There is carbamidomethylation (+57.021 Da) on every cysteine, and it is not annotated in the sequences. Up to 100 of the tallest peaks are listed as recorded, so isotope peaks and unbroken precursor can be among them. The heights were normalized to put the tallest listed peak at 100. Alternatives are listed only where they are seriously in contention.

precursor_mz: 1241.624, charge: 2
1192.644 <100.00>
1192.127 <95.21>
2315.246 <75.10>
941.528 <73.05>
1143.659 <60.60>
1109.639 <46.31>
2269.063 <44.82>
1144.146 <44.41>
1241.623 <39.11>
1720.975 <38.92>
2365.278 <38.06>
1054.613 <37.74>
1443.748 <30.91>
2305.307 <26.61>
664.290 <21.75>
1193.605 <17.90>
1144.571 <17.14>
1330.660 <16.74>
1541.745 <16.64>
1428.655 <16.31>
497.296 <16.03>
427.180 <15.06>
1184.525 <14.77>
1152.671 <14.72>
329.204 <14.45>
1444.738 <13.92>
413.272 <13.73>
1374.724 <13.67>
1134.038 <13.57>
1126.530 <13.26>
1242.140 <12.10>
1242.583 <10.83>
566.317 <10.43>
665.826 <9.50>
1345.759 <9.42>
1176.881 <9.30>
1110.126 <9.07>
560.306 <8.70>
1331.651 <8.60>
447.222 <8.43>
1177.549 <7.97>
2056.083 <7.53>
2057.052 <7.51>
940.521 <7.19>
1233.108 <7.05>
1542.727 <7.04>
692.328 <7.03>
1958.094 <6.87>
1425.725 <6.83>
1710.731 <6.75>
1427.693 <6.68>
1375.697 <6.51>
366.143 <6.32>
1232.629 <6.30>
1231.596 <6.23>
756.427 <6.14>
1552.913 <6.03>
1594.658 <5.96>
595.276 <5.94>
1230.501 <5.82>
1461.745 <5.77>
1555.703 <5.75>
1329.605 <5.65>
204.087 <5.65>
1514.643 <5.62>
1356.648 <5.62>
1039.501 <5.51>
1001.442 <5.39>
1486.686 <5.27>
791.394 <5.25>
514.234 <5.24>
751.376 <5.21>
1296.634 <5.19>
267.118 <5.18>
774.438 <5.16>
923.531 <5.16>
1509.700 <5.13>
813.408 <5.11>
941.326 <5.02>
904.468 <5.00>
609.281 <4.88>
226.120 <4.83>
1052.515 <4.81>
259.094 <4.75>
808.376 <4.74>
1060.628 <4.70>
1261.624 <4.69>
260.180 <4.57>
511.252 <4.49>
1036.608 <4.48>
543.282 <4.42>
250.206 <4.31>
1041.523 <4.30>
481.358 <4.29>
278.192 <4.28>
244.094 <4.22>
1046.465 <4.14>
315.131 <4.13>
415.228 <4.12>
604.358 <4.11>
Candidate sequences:
1. S(ph)PR(+6)PAS(ph)PASNVVVLPSGSTVYVK(+4)	firm, 99%
Formula: C97[13C]6H168[2H]4N28O38P2; Explained intensity: 43%; Bonds covered: 10 of 22; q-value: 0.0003; Source protein: BRCA2-interacting transcriptional repressor EMSY (EMSY, Q7Z589); Position in protein: 168-190; Protein's organism: Homo sapiens; Residues the ladder does not order: P2-R3, P4-A5, P7-A8, S9-V11, P15-V20, V22-K23
Fragment ions:
250.206	y2
260.180	int PR(+6)
329.204	b3-98
413.272	y3
427.180	b3
497.296	b5-98
595.276	b5
664.290	b6-98
665.826	b13-98(2+)
692.328	int PR(+6)PAS(ph)P
923.531	y9-18
941.528	y9
1036.608	y10-18
1054.613	y10
1060.628	y21-98(2+)
1192.644	parent-98(2+)
1230.501	b11
1231.596	b12-98
1232.629	parent-18(2+)
1233.108	parent-17(2+)
1241.623	parent(2+)
1330.660	b13-98
1428.655	b13
1443.748	b14-98
1541.745	b14
1552.913	y15
1720.975	y17
1958.094	y20-98
2056.083	y20
2315.246	y22

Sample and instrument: Sampled organism(s): Homo sapiens. SDS/TCEP lysis, SP3 digestion with Lys-C/trypsin, TiO2 then Fe-NTA phosphopeptide enrichment, high-pH C18 fractionation into 12 concatenated fractions; SILAC (light/medium/heavy) analysed on Q Exactive HF-X. Enzyme: trypsin. Run on Q Exactive HF-X. Processing: isotope clusters collapsed and converted to charge 1; other peaks left as measured.